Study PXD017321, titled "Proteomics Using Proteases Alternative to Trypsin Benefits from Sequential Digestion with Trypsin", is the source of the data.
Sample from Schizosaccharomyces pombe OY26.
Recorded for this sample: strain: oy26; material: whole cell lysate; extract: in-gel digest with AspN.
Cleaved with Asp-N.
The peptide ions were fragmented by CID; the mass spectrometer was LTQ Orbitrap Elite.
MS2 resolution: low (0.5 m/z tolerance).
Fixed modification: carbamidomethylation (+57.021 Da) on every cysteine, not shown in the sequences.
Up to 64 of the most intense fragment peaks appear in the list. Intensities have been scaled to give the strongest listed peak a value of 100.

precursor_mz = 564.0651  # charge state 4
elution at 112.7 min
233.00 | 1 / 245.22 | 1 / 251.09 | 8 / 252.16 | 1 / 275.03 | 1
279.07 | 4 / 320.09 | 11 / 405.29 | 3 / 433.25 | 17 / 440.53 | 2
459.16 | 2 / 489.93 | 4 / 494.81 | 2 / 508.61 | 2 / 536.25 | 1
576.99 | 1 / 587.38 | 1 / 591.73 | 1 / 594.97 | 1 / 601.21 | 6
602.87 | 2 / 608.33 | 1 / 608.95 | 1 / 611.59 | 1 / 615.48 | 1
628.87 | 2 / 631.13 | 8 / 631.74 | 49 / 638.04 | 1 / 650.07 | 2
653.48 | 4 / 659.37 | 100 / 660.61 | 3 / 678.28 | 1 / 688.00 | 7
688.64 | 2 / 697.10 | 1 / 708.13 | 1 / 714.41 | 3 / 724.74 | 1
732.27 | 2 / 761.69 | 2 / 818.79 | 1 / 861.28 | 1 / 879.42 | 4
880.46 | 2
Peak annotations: 433.25: y8^2; 489.93: y9^2; 602.87: y11^2; 688.00: y13^2; 459.16: y13^3; 659.37: y18^3; 279.07: b2; 732.27: b6; 879.42: b7; 251.09: a2; 631.74: y12^2 or b17^3; 880.46: b7 isotope
Leading candidate: DYPEINFIGLLIGPRGHTLK
Probability correct: 0.90
Other candidates: n/a
Modifications: none; Formula: C105H165N27O28; Explained intensity: 73%; Bond coverage: 6 of 19; From protein: Branchpoint-bridging protein (bpb1, O74555); Position in protein: 196-215; Species: Schizosaccharomyces pombe; Stretches of unproven order: D1-Y2, P3-N6, I8-G9, G13-K20